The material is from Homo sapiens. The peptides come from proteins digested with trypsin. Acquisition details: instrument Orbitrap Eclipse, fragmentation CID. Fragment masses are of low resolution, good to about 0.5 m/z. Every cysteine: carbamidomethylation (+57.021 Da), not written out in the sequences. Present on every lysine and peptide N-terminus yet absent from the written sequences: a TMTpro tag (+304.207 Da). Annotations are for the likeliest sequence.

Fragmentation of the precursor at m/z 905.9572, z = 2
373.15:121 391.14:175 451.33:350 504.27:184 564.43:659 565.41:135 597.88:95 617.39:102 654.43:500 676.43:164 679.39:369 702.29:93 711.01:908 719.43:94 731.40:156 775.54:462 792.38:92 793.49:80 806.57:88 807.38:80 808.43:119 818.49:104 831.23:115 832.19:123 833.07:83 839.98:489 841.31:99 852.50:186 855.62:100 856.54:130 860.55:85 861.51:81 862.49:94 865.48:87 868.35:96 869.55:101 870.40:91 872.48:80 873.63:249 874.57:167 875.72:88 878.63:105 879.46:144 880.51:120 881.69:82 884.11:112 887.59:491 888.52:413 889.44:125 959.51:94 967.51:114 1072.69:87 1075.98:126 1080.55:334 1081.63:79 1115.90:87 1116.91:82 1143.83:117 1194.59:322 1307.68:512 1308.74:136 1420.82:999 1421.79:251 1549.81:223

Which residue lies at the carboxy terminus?
Asparagine (N)

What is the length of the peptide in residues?
A total of 13 residues.

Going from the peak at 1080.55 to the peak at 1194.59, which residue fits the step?
Gap: 114.04 | Match: asparagine (N) | Residue mass: 114.04

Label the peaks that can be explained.
y3-H2O at 373.15, y3 at 391.14, y4 at 504.27, y5 at 617.39, y6 at 731.40, b5 at 852.50, y8 at 959.51, b6 at 967.51, y9 at 1072.69, b7 at 1080.55, b7 isotope at 1081.63, b8 at 1194.59, b9 at 1307.68, b9 isotope at 1308.74, b10 at 1420.82, b10 isotope at 1421.79, b11 at 1549.81

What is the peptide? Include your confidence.
DFGDLDLNLIEEN (secure)

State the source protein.
Protein FAM53C (FAM53C, Q9NYF3), residues 380 to 392.